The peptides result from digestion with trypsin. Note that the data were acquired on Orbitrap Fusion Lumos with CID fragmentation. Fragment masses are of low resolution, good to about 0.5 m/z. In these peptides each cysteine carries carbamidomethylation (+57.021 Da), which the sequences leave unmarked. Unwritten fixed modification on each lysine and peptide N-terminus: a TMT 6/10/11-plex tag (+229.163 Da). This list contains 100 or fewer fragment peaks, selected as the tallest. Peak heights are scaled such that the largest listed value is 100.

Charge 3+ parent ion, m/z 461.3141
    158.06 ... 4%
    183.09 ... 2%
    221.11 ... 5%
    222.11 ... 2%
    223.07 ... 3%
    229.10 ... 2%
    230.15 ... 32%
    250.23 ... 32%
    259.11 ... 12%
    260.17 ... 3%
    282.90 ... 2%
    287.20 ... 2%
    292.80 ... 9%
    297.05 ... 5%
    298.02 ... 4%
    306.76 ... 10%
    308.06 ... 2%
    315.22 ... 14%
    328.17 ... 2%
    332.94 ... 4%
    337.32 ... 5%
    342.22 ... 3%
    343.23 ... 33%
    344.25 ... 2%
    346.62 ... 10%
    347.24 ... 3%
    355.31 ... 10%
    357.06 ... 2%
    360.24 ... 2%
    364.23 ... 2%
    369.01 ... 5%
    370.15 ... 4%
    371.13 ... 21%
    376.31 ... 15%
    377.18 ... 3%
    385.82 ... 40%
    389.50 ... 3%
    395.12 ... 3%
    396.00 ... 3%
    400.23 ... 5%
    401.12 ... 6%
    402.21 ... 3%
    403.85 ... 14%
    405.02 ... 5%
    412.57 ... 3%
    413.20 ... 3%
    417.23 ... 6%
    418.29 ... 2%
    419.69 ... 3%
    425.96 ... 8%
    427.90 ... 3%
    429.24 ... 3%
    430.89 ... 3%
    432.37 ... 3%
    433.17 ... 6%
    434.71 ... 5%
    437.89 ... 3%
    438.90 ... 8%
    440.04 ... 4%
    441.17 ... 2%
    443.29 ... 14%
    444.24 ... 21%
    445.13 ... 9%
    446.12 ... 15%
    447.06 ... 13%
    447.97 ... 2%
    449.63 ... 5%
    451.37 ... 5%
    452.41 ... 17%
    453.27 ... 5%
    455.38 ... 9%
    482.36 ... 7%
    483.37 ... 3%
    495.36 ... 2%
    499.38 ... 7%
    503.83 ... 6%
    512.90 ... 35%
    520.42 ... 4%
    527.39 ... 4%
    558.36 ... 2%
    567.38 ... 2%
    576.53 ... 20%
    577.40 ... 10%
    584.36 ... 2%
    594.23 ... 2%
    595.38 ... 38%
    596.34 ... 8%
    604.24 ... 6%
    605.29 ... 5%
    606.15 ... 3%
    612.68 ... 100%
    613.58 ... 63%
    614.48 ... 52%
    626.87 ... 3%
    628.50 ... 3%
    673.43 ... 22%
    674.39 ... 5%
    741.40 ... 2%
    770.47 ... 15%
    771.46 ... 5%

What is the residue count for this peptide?
A total of 8 residues.

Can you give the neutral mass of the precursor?
Result 1380.920 Da; calc: (m/z − 1.00728) × 3.

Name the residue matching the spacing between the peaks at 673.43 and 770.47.
Subtraction gives 97.04, which matches the residue mass of proline (P) (97.05).

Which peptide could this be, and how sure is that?
* LRLPPLSK [99%]

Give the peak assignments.
ion	m/z
b2++	250.23
b3++	306.76
a1	315.22
b1	343.23
b4++	355.31
y1	376.31
y1 iso1	377.18
y5++	385.82
b5++	403.85
p-H2O+++	455.38
b2-NH3	482.36
b2	499.38
y3-H2O	558.36
y3	576.53
y3 iso1	577.40
b3-NH3	595.38
b3-NH3 iso1	596.34
y4	673.43
y4 iso1	674.39
y5	770.47
y5 iso1	771.46

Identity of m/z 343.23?
At m/z 343.23 the ion is b1, which denotes the first residue (L), charge 1+.

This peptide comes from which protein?
Rhodopsin kinase GRK1 (Grk1, Q9WVL4), residues 39 to 46.

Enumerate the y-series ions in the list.
y1, y3, y4 and y5.

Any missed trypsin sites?
The sequence shows 1: after R2.